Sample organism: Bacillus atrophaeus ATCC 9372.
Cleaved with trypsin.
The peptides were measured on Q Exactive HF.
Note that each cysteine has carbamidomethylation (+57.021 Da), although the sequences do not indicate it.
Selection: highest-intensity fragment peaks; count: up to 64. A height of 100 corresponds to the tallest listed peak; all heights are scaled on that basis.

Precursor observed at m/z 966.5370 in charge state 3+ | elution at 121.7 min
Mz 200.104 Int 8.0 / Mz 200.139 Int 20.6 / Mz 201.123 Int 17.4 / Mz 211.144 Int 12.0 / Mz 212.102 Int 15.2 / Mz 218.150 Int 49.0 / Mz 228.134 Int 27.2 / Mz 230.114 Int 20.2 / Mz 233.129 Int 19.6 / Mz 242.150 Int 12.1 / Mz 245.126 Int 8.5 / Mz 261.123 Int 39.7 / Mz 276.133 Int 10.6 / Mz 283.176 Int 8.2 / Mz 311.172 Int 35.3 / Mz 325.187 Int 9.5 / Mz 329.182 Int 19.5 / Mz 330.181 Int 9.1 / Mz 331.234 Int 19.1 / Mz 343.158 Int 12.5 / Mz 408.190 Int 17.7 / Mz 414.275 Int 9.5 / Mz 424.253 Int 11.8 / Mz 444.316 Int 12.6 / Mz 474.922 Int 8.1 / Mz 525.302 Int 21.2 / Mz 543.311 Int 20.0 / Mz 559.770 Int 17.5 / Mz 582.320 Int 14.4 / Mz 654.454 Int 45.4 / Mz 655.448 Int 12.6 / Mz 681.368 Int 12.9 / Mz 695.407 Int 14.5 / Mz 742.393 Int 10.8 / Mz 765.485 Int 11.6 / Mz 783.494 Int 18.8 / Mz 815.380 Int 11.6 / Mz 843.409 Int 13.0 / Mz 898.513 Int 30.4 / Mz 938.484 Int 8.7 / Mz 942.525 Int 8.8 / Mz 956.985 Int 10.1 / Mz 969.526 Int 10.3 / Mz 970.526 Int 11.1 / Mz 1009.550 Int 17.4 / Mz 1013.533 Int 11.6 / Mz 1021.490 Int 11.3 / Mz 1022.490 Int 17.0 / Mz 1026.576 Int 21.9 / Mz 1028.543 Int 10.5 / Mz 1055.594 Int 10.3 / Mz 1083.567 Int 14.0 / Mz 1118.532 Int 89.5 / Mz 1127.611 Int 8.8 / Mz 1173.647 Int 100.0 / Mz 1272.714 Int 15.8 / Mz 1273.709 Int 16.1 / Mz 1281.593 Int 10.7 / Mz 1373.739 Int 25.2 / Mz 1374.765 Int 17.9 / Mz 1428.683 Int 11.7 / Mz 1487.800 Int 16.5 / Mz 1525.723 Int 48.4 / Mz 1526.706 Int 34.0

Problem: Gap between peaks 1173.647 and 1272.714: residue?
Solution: Taking the difference yields 99.067, in agreement with valine (V), residue mass 99.068.

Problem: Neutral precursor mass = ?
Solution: Taking the proton mass 1.00728 off the m/z and then multiplying by 3 gives 2896.589 Da.

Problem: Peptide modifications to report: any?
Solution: No modifications to list.

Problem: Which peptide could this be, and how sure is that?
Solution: GATVLTGLQTGAINLNTVFQDEPLLIAK (99%)

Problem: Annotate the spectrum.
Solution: 1173.647 y(10); 218.150 y(2); 654.454 y(6); 311.172 b(4)-H2O; 898.513 y(8); 228.134 internal IN; 1026.576 y(9); 525.302 b(6)-H2O; 200.139 y(2)-H2O; 230.114 b(3); 543.311 b(6); 329.182 b(4); 331.234 y(3); 783.494 y(7); 201.123 y(2)-NH3; 1009.550 y(9)-NH3; 1487.800 y(13); 1273.709 y(11) 13C; 1272.714 y(11); 212.102 b(3)-H2O; 695.407 b(8)-H2O; 582.320 b(7)-H2O; 444.316 y(4); 242.150 internal LQ; 211.144 internal PL; 424.253 b(5)-H2O; 765.485 y(7)-H2O; 276.133 internal FQ; 969.526 y(18)-H2O(2+); 942.525 b(10)

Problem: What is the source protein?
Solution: serine-type D-Ala-D-Ala carboxypeptidase (BATR1942_10815, A0ABM5LZE6), residues 400 to 427.

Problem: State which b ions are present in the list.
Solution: b3, b4, b6 and b10.

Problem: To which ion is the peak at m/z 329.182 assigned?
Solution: What appears at m/z 329.182 is b(4), namely the first 4 residues (GATV), charge 1+.